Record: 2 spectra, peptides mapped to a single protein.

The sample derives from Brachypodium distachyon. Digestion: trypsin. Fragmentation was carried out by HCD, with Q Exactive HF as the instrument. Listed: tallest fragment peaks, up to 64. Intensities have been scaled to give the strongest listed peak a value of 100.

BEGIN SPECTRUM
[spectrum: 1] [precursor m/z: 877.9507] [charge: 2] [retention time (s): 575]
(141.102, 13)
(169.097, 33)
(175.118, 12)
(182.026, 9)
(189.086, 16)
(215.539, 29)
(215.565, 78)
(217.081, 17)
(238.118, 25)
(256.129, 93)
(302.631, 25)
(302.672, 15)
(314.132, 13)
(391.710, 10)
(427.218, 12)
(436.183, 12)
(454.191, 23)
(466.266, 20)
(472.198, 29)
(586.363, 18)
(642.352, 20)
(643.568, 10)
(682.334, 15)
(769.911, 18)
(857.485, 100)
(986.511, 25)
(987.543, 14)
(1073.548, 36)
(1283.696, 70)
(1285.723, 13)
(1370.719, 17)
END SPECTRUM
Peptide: SEPASPISEPSSPSKVR, probability 0.99
Matched peaks: int PA-CO 141.102; int PA 169.097; y1 175.118; a2 189.086; b2 217.081; int PAS-H2O 238.118; int PAS 256.129; b3 314.132; int PISE 427.218; b5-H2O 454.191; int PASPI 466.266; b5 472.198; y5 586.363; y12(2+) 642.352; b7 682.334; y15(2+) 769.911; y8 857.485; y9 986.511; y10 1073.548; y12 1283.696; y13 1370.719

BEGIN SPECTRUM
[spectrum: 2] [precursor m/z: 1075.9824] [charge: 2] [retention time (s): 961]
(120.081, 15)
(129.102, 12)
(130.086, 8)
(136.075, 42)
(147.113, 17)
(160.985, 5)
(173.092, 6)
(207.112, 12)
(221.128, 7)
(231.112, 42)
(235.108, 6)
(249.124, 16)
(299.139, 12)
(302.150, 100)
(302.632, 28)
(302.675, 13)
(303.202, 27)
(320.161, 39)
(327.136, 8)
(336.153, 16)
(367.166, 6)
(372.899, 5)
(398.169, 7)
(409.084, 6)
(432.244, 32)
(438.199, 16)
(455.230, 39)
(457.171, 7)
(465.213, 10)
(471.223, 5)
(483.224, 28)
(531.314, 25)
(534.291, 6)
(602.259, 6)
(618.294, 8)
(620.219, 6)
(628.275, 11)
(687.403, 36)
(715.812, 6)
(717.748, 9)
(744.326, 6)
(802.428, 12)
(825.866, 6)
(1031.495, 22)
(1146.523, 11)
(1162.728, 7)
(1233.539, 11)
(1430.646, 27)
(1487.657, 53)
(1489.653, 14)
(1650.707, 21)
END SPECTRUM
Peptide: FTAYYGGTGSDGGDDGVVEGVK, probability 0.99
Matched peaks: imm(F) 120.081; y1-H2O 129.102; y1-NH3 130.086; imm(Y) 136.075; y1 147.113; int TA 173.092; int AY-CO 207.112; a2 221.128; b2-H2O 231.112; int AY 235.108; b2 249.124; int YY-CO 299.139; b3-H2O 302.150; y3 303.202; b3 320.161; int YY 327.136; int TAY 336.153; int AYY 398.169; y4 432.244; a4 455.230; b4-H2O 465.213; b4 483.224; y5 531.314; b5-H2O 628.275; y7 687.403; y16-H2O(2+) 715.812; y17-H2O(2+) 744.326; y8 802.428; y18-H2O(2+) 825.866; y11 1031.495; y12 1146.523; y13 1233.539; y16-H2O 1430.646; y17-H2O 1487.657; y18-H2O 1650.707

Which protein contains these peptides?
Uncharacterized protein (LOC100827723, I1IQE0).

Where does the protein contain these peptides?
SEPASPISEPSSPSKVR (84-100), FTAYYGGTGSDGGDDGVVEGVK (101-122).

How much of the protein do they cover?
They cover 39 of 221 residues (18%).